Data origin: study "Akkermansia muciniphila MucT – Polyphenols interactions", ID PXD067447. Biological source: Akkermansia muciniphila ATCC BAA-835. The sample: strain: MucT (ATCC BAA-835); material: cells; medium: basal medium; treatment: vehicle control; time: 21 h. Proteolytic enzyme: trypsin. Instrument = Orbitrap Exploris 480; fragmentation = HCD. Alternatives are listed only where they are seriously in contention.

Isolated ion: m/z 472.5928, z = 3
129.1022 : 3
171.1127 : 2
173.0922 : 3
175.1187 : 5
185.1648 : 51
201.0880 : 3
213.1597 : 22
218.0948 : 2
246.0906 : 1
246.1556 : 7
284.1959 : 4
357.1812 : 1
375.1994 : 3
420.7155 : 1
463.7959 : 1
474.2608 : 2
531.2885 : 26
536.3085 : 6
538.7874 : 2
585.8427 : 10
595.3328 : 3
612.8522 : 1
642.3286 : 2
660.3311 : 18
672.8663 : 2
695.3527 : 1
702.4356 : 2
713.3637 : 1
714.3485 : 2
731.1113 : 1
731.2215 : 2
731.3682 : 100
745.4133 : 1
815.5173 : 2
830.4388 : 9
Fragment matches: y1 (175.12) | y9++ (536.31) | y10++ (585.84) | y11++ (672.87) | b2 (246.09) | a2 (218.09)
Best hit: AC(pam)VAVRPVDMKR (0.40)
Measured neutral mass: 1414.757 Da